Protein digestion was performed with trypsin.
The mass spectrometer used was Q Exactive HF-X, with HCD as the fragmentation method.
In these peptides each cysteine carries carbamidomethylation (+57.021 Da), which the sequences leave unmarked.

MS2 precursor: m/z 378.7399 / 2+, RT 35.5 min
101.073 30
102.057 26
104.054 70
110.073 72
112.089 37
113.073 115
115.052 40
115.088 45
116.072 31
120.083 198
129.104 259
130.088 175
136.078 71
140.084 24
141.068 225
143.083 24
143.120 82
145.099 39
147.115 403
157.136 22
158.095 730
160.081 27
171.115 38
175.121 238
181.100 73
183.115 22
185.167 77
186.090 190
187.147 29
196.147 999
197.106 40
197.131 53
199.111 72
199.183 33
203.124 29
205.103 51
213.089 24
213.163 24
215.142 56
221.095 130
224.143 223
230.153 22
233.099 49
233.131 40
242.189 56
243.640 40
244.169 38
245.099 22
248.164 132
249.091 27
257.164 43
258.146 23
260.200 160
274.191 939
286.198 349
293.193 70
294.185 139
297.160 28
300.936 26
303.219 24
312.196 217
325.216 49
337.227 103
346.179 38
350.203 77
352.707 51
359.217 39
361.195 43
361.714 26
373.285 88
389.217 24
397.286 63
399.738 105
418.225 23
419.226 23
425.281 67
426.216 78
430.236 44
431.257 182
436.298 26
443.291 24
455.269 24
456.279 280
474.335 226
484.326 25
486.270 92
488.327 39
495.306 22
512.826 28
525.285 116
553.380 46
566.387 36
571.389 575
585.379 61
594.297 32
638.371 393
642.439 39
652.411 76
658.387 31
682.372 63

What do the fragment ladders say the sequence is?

The precursor m/z of 378.7399 at charge 2+ translates to a neutral mass of 755.465 Da.

Stepping through the y ions from the C-terminus, beginning from water plus a proton (19.018):
y1 147.115: +128.097 = K
y2 260.200: +113.085 = L/I
y3 373.285: +113.085 = L/I
y4 474.335: +101.050 = T
y5 571.389: +97.054 = P
Gap between the last y ion and the whole peptide (MH+): 185.08 = a mass that would fit A + N, or G + Q

Result: [185.08]PTLLK, incomplete where a mass is shown. Leu and Ile weigh the same, so both are written L.

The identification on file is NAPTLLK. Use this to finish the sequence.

Gap 185.08 -> NA (185.080)
The whole peptide comes to 755.454 Da, against 755.465 measured.

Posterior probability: 0.98
Assigned peaks: y1 at 147.115, y2 at 260.200, y3 at 373.285, y4 at 474.335, y5 at 571.389, y5²⁺ at 286.198, b2 at 186.090, y1-H2O at 129.104, y1-NH3 at 130.088, y2-H2O at 242.189, y5-H2O at 553.380, a2 at 158.095, internal-PTL-H2O at 294.185, internal-PTL at 312.196, internal-PTLL at 425.281